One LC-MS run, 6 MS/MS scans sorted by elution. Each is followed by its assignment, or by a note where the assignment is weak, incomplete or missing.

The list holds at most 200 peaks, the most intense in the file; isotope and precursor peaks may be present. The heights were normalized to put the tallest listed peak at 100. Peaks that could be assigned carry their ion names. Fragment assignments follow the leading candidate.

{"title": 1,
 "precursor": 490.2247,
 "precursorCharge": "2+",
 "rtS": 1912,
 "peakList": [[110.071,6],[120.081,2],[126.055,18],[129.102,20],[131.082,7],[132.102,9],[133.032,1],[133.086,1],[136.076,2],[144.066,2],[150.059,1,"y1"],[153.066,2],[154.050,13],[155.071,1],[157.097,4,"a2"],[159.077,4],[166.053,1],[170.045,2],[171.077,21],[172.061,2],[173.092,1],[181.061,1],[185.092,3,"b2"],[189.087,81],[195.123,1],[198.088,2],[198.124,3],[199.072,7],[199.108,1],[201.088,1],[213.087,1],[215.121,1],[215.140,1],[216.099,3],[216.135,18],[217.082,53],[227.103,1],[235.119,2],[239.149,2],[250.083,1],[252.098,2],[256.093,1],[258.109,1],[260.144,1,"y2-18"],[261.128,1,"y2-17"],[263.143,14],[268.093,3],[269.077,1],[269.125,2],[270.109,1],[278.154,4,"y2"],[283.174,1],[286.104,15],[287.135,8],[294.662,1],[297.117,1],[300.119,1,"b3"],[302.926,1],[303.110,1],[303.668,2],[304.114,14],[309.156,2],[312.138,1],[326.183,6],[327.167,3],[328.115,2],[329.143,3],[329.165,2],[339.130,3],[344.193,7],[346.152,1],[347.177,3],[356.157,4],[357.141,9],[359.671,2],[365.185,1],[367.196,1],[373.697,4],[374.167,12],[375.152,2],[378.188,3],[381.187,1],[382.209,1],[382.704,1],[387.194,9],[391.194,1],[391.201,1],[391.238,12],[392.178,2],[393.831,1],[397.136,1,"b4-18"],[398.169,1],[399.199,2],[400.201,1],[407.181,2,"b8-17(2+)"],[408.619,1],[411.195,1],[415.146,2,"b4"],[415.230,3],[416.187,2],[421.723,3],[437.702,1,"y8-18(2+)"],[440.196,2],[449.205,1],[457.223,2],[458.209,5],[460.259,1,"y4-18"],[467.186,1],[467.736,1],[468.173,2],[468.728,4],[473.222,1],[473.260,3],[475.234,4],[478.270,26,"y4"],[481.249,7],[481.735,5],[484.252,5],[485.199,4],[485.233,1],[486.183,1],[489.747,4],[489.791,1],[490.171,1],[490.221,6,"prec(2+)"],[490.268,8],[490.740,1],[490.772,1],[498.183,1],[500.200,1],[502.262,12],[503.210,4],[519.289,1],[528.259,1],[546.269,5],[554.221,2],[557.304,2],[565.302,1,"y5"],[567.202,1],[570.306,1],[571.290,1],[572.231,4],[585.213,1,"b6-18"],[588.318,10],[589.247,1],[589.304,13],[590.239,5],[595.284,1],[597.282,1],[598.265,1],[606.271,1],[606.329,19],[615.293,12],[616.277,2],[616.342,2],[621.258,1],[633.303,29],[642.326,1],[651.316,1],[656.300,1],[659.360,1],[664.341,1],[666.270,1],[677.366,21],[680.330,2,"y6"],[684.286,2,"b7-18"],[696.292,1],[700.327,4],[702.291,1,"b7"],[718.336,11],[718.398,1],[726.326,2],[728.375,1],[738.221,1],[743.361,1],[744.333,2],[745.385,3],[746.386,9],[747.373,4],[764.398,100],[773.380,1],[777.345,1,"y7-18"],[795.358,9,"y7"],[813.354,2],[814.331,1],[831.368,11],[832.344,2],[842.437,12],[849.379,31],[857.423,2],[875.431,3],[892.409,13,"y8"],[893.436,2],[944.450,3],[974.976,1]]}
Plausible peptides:
#1 SPDDSTVKM | 90%
PTMs: none | Molecular formula: C39H66N10O17S | Calculated mass: 978.4328 Da | Matched intensity: 9% | Bond coverage: 7 of 8 | Source protein: Microtubule-associated protein 1A (MAP1A, P78559) | Location: 986-994 | Protein's organism: Homo sapiens
Likely also present: SESAQSKML (2+), giving y1 132.10, b2 217.08, y2 263.14, b3 304.11, b4 375.15, y3 391.24, b5 503.21, b6 590.24, y5 606.33, y6 677.37, b7 718.34, y7 764.40, b8 849.38, y8 893.44

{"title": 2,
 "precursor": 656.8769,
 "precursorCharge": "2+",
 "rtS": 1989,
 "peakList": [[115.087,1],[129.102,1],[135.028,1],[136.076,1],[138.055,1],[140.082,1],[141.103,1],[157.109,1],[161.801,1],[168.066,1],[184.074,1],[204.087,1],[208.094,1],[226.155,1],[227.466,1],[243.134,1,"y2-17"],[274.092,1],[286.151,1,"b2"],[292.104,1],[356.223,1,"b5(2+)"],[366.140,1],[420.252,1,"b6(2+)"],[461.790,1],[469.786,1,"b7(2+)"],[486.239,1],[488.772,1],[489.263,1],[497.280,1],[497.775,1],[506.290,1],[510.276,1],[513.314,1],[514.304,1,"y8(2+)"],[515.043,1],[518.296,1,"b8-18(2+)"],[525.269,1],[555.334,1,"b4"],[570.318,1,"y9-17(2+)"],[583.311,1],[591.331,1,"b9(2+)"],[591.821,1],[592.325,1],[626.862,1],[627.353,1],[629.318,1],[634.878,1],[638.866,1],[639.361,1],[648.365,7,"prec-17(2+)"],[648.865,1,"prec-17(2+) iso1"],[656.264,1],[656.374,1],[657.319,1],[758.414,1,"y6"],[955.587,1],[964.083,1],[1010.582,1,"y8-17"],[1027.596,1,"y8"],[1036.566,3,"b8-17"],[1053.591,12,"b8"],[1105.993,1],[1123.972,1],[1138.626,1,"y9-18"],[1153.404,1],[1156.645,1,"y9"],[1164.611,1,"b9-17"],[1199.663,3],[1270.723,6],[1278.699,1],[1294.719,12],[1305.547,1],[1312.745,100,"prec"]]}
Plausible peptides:
#1 RELRRQVDQL | 60%

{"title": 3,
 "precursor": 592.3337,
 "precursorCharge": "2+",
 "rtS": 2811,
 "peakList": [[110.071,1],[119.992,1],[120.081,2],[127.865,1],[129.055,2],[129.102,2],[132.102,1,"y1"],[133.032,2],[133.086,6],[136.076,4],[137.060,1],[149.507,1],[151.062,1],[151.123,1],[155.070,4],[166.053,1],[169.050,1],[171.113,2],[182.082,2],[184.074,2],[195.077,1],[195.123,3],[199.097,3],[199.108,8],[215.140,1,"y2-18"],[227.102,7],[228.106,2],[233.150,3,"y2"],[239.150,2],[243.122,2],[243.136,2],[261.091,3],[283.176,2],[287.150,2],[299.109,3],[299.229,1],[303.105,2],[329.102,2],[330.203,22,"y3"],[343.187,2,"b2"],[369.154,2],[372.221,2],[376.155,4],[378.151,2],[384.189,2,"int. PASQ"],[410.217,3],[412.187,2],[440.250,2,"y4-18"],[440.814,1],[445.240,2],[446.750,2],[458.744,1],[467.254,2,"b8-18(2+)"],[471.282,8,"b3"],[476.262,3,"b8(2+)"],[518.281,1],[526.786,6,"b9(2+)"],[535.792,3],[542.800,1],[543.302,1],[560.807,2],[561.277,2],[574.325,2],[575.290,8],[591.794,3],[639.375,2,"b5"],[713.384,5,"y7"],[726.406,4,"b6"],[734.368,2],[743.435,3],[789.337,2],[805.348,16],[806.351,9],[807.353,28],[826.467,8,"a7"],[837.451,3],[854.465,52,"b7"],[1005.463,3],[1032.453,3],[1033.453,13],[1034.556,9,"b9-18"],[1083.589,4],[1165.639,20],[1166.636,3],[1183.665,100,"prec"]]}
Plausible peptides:
#1 RWKPASQPTI | 99%
PTMs: none | Molecular formula: C54H86N16O14 | Calculated mass: 1182.6509 Da | Matched intensity: 49% | Bond coverage: 7 of 9 | Source protein: HLA class I histocompatibility antigen, alpha chain E (HLA-E, P13747) | Location: 294-303 | Protein's organism: Homo sapiens

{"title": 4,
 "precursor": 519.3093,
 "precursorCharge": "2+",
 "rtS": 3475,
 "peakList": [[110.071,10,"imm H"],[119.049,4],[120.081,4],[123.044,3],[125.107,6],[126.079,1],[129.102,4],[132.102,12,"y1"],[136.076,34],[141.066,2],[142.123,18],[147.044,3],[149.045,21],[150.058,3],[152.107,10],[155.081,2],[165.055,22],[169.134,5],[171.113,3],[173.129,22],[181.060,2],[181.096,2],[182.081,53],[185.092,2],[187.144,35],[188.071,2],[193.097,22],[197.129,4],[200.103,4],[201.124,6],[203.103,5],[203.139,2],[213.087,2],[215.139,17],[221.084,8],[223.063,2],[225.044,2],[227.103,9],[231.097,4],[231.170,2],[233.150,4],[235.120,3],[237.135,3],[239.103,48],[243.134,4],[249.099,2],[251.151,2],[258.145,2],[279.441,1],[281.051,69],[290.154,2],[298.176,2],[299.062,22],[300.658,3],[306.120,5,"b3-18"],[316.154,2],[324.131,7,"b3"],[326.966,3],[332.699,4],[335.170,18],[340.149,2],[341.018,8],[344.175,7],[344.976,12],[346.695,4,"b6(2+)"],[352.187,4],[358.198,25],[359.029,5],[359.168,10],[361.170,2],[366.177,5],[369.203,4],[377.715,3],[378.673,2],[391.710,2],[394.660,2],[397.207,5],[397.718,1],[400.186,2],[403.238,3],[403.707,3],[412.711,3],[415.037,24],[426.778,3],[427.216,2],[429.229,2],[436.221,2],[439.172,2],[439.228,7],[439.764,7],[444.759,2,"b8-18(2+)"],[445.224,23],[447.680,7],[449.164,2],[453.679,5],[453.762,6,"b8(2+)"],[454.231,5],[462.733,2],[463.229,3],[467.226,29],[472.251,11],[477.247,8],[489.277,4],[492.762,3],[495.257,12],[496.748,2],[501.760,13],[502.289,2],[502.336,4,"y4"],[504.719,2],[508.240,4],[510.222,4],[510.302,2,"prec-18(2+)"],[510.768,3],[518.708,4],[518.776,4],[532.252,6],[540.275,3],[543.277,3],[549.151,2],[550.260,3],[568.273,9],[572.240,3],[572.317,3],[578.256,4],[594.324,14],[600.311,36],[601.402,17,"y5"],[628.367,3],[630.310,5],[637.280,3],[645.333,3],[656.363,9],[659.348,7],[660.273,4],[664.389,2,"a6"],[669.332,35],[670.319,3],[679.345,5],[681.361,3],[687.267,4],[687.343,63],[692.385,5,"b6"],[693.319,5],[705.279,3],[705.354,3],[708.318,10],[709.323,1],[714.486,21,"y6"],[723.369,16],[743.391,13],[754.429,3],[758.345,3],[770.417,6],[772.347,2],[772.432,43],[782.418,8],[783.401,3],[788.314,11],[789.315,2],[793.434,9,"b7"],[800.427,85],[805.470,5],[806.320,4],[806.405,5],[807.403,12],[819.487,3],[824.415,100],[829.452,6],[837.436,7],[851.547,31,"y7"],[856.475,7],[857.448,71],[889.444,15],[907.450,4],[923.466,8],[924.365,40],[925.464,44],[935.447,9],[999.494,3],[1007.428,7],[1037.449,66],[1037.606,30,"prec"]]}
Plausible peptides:
#1 GEHLVRTIL | 90%
PTMs: none | Molecular formula: C46H80N14O13 | Calculated mass: 1036.6029 Da | Matched intensity: 9% | Bond coverage: 7 of 8 | Source protein: Threonine aspartase 1 (TASP1, Q9H6P5) | Location: 294-302 | Protein's organism: Homo sapiens

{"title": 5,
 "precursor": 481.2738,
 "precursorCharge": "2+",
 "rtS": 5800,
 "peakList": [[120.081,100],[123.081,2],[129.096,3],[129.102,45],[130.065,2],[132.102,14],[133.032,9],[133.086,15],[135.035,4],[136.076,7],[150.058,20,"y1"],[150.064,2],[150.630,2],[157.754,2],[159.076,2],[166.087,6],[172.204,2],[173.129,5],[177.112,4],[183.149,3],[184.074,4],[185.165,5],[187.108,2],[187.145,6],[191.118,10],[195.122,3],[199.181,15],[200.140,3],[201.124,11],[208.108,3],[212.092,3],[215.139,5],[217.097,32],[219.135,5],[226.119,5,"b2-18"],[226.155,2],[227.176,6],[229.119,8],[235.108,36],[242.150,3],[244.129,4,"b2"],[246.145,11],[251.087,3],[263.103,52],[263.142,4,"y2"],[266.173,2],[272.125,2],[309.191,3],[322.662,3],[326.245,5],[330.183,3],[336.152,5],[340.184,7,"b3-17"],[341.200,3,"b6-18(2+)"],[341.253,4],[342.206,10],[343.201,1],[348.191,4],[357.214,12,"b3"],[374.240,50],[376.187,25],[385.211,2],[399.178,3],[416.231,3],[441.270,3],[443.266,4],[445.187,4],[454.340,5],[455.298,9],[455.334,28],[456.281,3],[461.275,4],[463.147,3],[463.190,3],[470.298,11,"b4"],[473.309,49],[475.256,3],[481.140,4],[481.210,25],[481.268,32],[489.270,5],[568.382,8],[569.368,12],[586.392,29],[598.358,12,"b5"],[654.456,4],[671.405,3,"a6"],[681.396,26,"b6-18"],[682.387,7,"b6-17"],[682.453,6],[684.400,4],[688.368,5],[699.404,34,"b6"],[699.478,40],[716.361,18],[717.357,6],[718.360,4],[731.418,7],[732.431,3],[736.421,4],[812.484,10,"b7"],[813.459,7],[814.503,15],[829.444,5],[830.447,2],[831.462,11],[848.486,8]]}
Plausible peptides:
#1 KDILQTIM | 90%
PTMs: none | Molecular formula: C42H76N10O13S | Calculated mass: 960.5314 Da | Matched intensity: 14% | Bond coverage: 6 of 7 | Source protein: Mediator of RNA polymerase II transcription subunit 23 (MED23, Q9ULK4) | Location: 713-720 | Protein's organism: Homo sapiens
Likely also present: FDLLVKNL (2+), giving y1 132.10, y2 246.15, b2 263.10, y3 374.24, b3 376.19, y4 473.31, b4 489.27, y5 586.39, y6 699.48, y7 814.50

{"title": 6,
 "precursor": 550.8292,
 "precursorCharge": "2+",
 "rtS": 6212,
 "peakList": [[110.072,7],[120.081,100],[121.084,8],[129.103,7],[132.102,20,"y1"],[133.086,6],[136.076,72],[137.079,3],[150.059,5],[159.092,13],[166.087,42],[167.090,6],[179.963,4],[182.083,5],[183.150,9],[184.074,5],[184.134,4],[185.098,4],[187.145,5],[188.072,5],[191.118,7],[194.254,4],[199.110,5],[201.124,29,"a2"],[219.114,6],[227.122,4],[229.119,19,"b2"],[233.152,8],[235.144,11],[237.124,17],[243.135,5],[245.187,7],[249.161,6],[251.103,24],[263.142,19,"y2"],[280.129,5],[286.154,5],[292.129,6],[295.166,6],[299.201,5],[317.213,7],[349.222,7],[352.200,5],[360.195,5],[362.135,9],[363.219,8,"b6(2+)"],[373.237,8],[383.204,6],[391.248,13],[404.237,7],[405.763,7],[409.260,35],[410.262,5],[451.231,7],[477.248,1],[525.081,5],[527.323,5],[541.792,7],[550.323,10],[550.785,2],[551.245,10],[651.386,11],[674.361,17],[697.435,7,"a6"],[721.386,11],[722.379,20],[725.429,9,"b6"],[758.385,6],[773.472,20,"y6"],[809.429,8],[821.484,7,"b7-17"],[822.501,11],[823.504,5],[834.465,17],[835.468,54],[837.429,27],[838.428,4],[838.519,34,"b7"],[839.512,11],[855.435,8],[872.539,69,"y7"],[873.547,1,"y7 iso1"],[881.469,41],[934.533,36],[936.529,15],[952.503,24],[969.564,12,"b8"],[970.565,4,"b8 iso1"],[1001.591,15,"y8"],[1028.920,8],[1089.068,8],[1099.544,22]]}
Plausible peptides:
#1 VEVQRLLML | 99%
PTMs: none | Molecular formula: C49H89N13O13S | Calculated mass: 1099.6424 Da | Matched intensity: 22% | Bond coverage: 6 of 8 | Source protein: Zinc finger protein 106 (ZNF106, Q9H2Y7) | Location: 1086-1094 | Protein's organism: Homo sapiens

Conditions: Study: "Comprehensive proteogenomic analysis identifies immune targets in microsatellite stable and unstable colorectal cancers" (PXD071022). Taxonomy: Homo sapiens. Sample details: material: primary tumor tissue (large intestine); clinical group: colorectal adenocarcinoma; extract: HLA class I peptides (W6/32 immunoprecipitation). Prep note: protease digestion skipped. Tandem mass spectra were obtained on Orbitrap Ascend.